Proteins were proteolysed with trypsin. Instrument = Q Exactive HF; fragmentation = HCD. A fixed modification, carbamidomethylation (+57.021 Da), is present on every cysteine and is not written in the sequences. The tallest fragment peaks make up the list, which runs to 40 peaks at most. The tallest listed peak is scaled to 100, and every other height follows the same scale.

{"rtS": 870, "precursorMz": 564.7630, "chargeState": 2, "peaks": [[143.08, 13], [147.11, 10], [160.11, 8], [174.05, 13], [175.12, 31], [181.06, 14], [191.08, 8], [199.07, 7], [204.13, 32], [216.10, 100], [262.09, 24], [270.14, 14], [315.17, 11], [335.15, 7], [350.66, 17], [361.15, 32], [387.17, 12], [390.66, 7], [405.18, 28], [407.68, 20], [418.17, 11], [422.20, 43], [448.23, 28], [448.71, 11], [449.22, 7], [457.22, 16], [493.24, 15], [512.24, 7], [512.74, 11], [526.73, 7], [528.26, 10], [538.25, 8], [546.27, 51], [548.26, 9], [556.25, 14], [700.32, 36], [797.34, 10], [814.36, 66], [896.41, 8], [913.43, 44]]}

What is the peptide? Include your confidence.
SQVNHDICR (confidence 99%)

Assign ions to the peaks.
175.12: y1, 199.07: b2-NH3, 216.10: b2, 315.17: b3, 335.15: y2, 350.66: y5++, 407.68: y6++, 448.23: y3, 448.71: y7-NH3++, 457.22: y7++, 512.24: y8-H2O++, 512.74: y8-NH3++, 548.26: b5-H2O, 556.25: p-NH3++, 700.32: y5, 797.34: y6-NH3, 814.36: y6, 896.41: y7-NH3, 913.43: y7

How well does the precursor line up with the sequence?
Expected m/z 564.7644; deviation -2.4 ppm.

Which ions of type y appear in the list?
y1, y2, y3, y5, y6 and y7.